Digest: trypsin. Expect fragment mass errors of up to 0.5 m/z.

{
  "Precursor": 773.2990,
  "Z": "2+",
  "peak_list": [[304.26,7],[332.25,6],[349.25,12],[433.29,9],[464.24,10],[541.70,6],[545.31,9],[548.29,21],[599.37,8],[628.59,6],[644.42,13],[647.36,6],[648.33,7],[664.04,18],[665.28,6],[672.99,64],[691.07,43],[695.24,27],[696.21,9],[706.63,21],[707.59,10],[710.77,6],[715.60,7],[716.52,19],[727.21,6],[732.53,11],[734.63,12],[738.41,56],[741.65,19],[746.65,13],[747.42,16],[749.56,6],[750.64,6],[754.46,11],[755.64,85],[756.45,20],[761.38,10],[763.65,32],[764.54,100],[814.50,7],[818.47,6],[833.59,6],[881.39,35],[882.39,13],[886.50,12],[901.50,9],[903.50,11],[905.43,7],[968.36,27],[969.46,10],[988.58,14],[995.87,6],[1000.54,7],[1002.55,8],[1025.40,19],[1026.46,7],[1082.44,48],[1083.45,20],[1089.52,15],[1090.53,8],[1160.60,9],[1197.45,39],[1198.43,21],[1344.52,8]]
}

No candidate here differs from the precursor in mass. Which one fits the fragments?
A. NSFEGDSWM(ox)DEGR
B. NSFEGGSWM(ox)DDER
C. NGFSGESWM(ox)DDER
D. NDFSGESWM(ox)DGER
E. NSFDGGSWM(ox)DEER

E fits best. Tally of matched b and y ions: 6 for A, 7 for B, 3 for C, 6 for D and 17 for E.

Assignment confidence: 99%
Annotation:
y2 +ER: 304.26
y3 +E: 433.29
y4 +D: 548.29
y5 +M(ox): 695.24
y6 +W: 881.39
y7 +S: 968.36
y8 +G: 1025.40
y9 +G: 1082.44
y9^2: 541.70
y10 +D: 1197.45
y10^2: 599.37
y11 +F: 1344.52
y11^2: 672.99
y12^2 +S: 716.52
b3 +NSF: 349.25
b4 +D: 464.24
b7 +GGS: 665.28
b3-17: 332.25
b7-18: 647.36
b7-17: 648.33
precursor-18^2: 764.54
y5 iso1: 696.21
y6 iso1: 882.39
y7 iso1: 969.46
y8 iso1: 1026.46
y9 iso1: 1083.45
y10 iso1: 1198.43